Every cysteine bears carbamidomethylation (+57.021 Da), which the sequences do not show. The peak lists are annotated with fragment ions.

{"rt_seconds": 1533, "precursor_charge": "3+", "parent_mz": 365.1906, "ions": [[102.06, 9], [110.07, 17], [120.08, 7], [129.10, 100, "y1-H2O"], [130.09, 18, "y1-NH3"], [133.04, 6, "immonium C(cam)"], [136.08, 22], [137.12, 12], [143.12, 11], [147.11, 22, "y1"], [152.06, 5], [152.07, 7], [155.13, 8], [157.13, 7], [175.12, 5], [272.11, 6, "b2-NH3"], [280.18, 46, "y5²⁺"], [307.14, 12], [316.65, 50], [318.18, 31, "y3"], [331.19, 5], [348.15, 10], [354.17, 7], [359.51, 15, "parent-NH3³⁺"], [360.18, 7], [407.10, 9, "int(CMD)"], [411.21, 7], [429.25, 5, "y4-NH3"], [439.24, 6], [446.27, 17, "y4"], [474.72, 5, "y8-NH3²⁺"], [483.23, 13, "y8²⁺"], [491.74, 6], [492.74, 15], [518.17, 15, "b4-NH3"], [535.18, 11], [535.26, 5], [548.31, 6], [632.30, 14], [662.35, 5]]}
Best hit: KCMDLKGNK
Confidence in the match: 99%
Modifications: only the fixed ones
Elemental formula: C44H80N14O14S2
Theoretical neutral mass: 1092.5420 Da
Share of listed intensity explained: 53%
Bond coverage: 5 of 8
Species: Homo sapiens

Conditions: Sampled organism(s): Homo sapiens. FFPE tissue protein extraction, Super-SILAC heavy reference spike-in, FASP digestion, strong anion exchange (SAX) fractionation into six fractions, LC-MS/MS on Q Exactive. Experimental condition: material: prostate tissue (FFPE radical prostatectomy); extract: whole cell protein extract, SAX fractionated; method: Super-SILAC spike-in reference, Q Exactive. The proteins had been digested by trypsin. Fragmentation type: HCD.